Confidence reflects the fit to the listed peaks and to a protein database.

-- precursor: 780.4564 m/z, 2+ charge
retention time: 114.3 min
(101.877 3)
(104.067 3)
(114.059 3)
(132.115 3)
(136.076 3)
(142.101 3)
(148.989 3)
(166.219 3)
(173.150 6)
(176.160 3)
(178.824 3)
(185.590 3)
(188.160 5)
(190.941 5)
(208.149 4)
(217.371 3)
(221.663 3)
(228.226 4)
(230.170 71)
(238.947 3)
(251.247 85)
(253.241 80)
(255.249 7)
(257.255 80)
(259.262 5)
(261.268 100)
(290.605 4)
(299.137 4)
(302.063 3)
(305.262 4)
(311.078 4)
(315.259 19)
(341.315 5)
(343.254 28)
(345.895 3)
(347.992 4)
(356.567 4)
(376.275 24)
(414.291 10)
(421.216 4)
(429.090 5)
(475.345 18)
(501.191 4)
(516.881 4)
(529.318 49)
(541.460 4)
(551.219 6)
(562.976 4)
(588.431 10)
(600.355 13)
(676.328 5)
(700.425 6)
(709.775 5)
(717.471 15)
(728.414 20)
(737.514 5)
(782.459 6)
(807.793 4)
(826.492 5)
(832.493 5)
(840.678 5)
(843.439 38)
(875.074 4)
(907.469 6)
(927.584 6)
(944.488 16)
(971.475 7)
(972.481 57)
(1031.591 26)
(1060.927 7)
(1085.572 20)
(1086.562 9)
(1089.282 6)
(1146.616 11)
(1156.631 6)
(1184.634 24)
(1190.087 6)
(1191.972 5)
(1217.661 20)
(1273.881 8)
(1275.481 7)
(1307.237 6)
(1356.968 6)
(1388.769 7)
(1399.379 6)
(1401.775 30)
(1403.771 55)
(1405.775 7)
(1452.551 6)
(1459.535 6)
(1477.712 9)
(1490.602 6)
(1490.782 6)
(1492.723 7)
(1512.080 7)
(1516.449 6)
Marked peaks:
376.275  y1 +K(+229.16)
475.345  y2 +V
588.431  y3 +I
717.471  y4 +E
832.493  y5 +D
1031.591  y7 +AQ
1146.616  y8 +D
1217.661  y9 +A
343.254  b1 +(+229.16)-L
414.291  b2 +A
529.318  b3 +D
600.355  b4 +A
728.414  b5 +Q
843.439  b6 +D
972.481  b7 +E
1085.572  b8 +I
1184.634  b9 +V
315.259  a1
944.488  a7
230.170  tag ion
Suggested sequence: (+229.16)-LADAQDEIVK(+229.16) (high)
Chemical formula: C63[13C]8H120N14[15N]2O22
Calculated monoisotopic mass: 1558.8972 Da
Taxon: Mytilus galloprovincialis

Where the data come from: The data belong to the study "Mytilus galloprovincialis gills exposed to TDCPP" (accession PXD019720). This sample is of Mytilus galloprovincialis origin. Digest: trypsin. Acquired on LTQ Orbitrap Elite.